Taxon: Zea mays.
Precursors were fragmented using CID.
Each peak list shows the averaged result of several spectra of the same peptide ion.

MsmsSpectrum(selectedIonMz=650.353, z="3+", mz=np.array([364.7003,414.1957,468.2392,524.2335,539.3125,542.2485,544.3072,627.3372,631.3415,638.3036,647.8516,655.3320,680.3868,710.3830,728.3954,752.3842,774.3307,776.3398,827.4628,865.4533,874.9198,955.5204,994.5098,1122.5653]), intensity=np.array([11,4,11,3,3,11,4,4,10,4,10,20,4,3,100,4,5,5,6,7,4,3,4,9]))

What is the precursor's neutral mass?
Subtract 1.00728 from the m/z and multiply the result by 3: 1948.037 Da.

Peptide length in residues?
Its length is 18 residues.

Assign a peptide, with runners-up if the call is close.
GDLGAQIPLEQVPSIQQR
Estimated confidence: firm, 99%

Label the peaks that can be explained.
y6^2+ (364.7003) | b5 (414.1957) | PLEQ internal (468.2392) | b6-H2O (524.2335) | b6 (542.2485) | y4 (544.3072) | a7 (627.3372) | y5 (631.3415) | b7-NH3 (638.3036) | y11^2+ (647.8516) | b7 (655.3320) | y6-H2O (710.3830) | y6 (728.3954) | b8 (752.3842) | y7 (827.4628) | y8 (955.5204) | b10 (994.5098) | b11 (1122.5653)

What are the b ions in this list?
b5, b6, b7, b8, b10 and b11.

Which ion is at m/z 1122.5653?
Peak m/z 1122.5653 -> b11: the first 11 residues (GDLGAQIPLEQ), charge 1+.